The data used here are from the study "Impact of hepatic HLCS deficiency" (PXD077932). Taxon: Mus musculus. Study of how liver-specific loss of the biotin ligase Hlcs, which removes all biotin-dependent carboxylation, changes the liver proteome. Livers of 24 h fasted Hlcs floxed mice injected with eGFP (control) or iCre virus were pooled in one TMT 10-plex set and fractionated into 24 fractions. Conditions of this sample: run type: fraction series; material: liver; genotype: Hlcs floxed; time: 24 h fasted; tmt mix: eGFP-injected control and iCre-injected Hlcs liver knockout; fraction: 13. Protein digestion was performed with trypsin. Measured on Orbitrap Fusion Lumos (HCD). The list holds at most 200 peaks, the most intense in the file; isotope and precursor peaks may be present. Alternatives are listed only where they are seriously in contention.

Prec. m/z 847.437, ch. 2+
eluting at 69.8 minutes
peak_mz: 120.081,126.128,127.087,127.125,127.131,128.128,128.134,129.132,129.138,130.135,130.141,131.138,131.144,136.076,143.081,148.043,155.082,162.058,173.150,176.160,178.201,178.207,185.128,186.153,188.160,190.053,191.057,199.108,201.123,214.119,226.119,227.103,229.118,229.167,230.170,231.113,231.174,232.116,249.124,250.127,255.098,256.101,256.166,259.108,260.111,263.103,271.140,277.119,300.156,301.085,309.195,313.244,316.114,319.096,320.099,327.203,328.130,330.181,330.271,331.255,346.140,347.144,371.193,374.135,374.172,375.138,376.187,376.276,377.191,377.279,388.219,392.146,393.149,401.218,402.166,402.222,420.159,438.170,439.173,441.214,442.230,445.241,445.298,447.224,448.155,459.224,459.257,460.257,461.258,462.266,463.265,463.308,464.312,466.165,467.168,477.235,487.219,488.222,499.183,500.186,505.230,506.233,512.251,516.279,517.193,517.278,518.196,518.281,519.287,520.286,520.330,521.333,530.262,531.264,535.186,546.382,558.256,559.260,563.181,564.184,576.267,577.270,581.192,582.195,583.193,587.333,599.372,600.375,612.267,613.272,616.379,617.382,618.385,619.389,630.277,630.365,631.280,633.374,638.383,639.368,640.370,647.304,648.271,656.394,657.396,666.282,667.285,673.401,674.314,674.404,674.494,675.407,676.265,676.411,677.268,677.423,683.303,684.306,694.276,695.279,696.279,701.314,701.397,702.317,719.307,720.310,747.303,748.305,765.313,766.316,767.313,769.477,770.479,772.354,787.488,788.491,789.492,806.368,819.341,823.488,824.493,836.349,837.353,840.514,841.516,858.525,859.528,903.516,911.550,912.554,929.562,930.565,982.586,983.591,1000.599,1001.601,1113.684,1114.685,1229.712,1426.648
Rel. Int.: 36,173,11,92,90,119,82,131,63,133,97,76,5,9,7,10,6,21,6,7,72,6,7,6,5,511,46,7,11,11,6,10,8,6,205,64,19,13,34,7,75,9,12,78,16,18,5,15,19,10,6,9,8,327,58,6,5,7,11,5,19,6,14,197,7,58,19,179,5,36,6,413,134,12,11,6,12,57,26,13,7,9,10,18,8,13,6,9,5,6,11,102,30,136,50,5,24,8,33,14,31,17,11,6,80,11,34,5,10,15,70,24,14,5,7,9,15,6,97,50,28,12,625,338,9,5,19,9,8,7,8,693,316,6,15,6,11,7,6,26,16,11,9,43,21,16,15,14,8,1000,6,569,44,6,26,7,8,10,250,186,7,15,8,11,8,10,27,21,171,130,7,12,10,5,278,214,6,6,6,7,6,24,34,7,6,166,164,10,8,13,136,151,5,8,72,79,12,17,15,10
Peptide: (ac)-M(ox)EFDLAAALGPGSK(tmt) (very strong, 99%)
Cleavages seen: 13 of 13
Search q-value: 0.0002
Order not fixed by the main ion series: none
Ions assigned: 120.081: imm F | 126.128: reporter | 127.087: internal-GP-CO | 127.125: reporter | 127.131: reporter | 128.128: reporter | 128.134: reporter | 129.132: reporter | 129.138: reporter | 130.135: reporter | 130.141: reporter | 131.138: reporter | 131.144: reporter | 143.081: internal-AA | 155.082: internal-GP | 162.058: a1 | 185.128: internal-LA | 190.053: b1 | 191.057: b1 iso1 | 201.123: internal-DL-CO | 214.119: internal-AAA | 229.118: internal-DL | 230.170: intact tag | 231.174: intact tag iso1 | 249.124: internal-EF-CO | 250.127: internal-EF-CO iso1 | 255.098: b2-CH4SO | 256.101: b2-CH4SO iso1 | 256.166: internal-LAA | 259.108: internal-EF-H2O | 260.111: internal-EF-H2O iso1 | 263.103: internal-FD | 277.119: internal-EF | 300.156: internal-DLA | 301.085: b2-H2O | 319.096: b2 | 320.099: b2 iso1 | 327.203: internal-LAAA | 371.193: internal-DLAA | 374.135: internal-EFD-H2O | 375.138: internal-EFD-H2O iso1 | 376.187: internal-FDL | 376.276: y1 | 377.191: internal-FDL iso1 | 377.279: y1 iso1 | 392.146: internal-EFD | 393.149: internal-EFD iso1 | 402.166: b3-CH4SO | 438.170: a3 | 439.173: a3 iso1 | 445.298: y2-H2O | 447.224: internal-FDLA | 448.155: b3-H2O | 463.308: y2 | 464.312: y2 iso1 | 466.165: b3 | 467.168: b3 iso1 | 505.230: internal-EFDL | 506.233: internal-EFDL iso1 | 517.193: b4-CH4SO | 518.196: b4-CH4SO iso1 | 520.330: y3 | 521.333: y3 iso1 | 563.181: b4-H2O | 564.184: b4-H2O iso1 | 581.192: b4 | 582.195: b4 iso1 | 583.193: b4 iso2 | 599.372: y4-H2O | 600.375: y4-H2O iso1 | 617.382: y4 | 618.385: y4 iso1 | 619.389: y4 iso2 | 630.277: b5-CH4SO | 631.280: b5-CH4SO iso1 | 656.394: y5-H2O | 657.396: y5-H2O iso1 | 666.282: a5 | 674.404: y5 | 675.407: y5 iso1 | 676.265: b5-H2O | 676.411: y5 iso2 | 677.268: b5-H2O iso1 | 694.276: b5 | 695.279: b5 iso1 | 696.279: b5 iso2 | 701.314: b6-CH4SO | 702.317: b6-CH4SO iso1 | 747.303: b6-H2O | 748.305: b6-H2O iso1 | 765.313: b6 | 766.316: b6 iso1 | 767.313: b6 iso2 | 769.477: y6-H2O | 770.479: y6-H2O iso1 | 772.354: b7-CH4SO | 787.488: y6 | 788.491: y6 iso1 | 789.492: y6 iso2 | 836.349: b7 | 840.514: y7-H2O | 841.516: y7-H2O iso1 | 858.525: y7 | 859.528: y7 iso1 | 911.550: y8-H2O | 929.562: y8 | 930.565: y8 iso1 | 982.586: y9-H2O | 1000.599: y9 | 1001.601: y9 iso1 | 1113.684: y10